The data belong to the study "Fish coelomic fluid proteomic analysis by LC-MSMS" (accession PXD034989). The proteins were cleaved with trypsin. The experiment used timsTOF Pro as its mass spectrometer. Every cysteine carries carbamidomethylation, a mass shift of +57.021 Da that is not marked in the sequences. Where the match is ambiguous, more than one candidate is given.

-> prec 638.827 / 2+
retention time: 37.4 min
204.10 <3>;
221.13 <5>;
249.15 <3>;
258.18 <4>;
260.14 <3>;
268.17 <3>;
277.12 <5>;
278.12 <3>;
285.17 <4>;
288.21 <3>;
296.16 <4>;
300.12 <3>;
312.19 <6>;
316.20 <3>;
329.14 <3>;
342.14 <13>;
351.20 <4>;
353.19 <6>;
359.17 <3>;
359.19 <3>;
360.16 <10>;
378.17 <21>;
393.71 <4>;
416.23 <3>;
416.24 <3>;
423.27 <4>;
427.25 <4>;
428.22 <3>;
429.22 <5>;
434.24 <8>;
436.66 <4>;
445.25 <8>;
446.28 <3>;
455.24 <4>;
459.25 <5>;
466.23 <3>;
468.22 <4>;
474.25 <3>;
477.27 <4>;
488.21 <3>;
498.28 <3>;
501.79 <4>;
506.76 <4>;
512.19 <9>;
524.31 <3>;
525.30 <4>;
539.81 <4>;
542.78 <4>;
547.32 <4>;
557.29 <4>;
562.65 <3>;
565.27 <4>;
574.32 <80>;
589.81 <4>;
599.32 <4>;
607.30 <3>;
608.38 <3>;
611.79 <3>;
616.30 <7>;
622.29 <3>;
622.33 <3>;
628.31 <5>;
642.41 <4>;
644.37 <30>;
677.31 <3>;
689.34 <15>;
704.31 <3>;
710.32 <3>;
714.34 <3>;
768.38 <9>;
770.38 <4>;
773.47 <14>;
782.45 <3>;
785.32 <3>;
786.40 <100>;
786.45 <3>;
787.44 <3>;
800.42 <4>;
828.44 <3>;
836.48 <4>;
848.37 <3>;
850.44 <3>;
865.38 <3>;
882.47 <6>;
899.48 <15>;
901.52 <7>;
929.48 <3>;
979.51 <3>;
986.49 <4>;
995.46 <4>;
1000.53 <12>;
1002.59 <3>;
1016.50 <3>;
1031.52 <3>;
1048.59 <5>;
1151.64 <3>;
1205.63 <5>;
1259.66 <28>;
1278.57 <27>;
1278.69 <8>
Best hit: EFTLPDPSDKK
Confidence: confident
Modified residues: none | Molecular formula: C57H89N13O20 | Matched intensity: 42% | Bonds covered: 6 of 10 | Protein: Angiotensin-converting enzyme (ace, A0A8C9ZVH2) | Protein positions: 126-136 | Precursor neutral mass: 1275.639 Da | Stretches of unproven order: E1-F2, S8-K11
What each peak is: y7 (786.40), y5 (574.32), b3 (378.17), y6 (689.34), y8 (899.48), y9 (1000.53), b3-H2O (360.16), int(PDPSD) (512.19), y7-H2O (768.38), int(TLP) (312.19), y4-H2O (459.25), y2-NH3 (258.18), y5-NH3 (557.29), y4 (477.27), int(PSDK) (428.22), int(DPS) (300.12)
Probably co-isolated: QTFEKPLTWK/2 at m/z 639.35, with y3 (434.24), y4 (547.32), y5 (644.37), y7 (901.52)